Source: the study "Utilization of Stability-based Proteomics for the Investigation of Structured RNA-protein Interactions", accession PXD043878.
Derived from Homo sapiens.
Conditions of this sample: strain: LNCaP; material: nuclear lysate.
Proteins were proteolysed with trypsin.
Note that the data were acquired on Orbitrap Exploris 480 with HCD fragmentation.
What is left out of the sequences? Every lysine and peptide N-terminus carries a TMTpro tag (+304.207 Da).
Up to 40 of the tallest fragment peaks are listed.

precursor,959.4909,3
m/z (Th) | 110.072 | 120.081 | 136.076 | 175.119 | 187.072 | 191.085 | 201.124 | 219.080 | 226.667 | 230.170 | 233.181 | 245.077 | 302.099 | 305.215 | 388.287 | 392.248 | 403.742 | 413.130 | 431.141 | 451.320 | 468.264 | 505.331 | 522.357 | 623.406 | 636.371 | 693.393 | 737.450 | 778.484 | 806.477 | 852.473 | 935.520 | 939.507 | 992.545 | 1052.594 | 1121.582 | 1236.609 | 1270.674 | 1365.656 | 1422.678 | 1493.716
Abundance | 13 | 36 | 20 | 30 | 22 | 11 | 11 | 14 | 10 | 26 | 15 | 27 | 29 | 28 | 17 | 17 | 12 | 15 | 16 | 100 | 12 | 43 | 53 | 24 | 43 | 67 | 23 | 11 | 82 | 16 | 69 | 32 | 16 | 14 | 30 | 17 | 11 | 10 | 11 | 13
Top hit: SIMGLEGEDEGAISMLSDNTAK (high)
Modified residues: only the fixed ones
Monoisotopic mass: 2875.4440 Da
Precursor error: +2.4 ppm
Matched intensity: 81%
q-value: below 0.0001
Protein match: Sec1 family domain-containing protein 1 (SCFD1, Q8WVM8)
Location: 360-381
Protein's organism: Homo sapiens
Order taken from the database: S14-M15
Labelled peaks: y1 = 451.320, b5 = 806.477, b6 = 935.520, b4 = 693.393, y2 = 522.357, b2 = 505.331, b3 = 636.371, y6 = 939.507, b8 = 1121.582, GED internal = 302.099, tag ion = 305.215, ED internal = 245.077, y3 = 623.406, y4 = 737.450, EG internal = 187.072, b1 = 392.248, b9 = 1236.609, y5 = 852.473, b7 = 992.545, EGED internal = 431.141, SM internal = 219.080, y7 = 1052.594, b12 = 1493.716, IS internal = 201.124, y9 = 1270.674, a5 = 778.484, b11 = 1422.678, SM-CO internal = 191.085, b10 = 1365.656